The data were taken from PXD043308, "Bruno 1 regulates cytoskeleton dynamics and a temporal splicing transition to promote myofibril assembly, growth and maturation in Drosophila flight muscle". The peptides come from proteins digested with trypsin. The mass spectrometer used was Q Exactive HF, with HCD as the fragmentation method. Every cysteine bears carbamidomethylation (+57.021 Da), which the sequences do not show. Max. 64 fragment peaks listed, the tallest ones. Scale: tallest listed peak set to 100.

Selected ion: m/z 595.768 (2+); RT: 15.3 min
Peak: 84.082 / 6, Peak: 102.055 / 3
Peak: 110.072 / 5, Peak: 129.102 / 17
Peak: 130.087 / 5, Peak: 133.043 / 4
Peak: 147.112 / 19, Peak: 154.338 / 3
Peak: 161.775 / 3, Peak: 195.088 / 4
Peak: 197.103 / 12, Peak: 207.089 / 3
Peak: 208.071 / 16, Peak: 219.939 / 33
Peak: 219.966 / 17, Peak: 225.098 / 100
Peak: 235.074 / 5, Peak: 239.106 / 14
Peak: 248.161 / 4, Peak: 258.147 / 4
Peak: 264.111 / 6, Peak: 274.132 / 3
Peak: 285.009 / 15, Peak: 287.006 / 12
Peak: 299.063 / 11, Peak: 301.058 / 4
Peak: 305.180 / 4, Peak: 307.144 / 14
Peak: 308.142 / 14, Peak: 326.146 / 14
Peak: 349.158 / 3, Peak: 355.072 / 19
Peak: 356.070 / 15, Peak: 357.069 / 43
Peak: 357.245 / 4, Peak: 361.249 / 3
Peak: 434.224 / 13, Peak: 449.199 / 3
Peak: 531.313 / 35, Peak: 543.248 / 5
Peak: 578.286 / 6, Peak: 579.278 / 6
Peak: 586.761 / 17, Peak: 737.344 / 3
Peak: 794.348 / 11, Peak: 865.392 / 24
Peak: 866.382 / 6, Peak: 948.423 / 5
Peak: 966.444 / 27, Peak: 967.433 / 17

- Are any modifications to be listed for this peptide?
  Negative.

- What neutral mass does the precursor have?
  (m/z − 1.00728) × 2 = 1189.521 Da.

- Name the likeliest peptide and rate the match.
  SHTAGSTDSAEK
Confidence in the match: 0.99

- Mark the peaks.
  225.10 (b2+), 966.44 (y10+), 865.39 (y9+), 147.11 (y1+), 586.76 (precursor-H2O++), 129.10 (y1-H2O+), 326.15 (b3+), 434.22 (y4+), 197.10 (a2+), 794.35 (y8+), 84.08 (immonium K-NH3), 110.07 (immonium H), 543.25 (y11-H2O++), 948.42 (y10-H2O+), 130.09 (y1-NH3+), 258.15 (y2-H2O+), 102.06 (immonium E), 737.34 (y7+), 207.09 (b2-H2O+)

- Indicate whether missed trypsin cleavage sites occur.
  None present.

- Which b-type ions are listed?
  b2 and b3.

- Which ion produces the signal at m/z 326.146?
  m/z 326.146 represents b3+, namely the first 3 residues (SHT), charge 1+.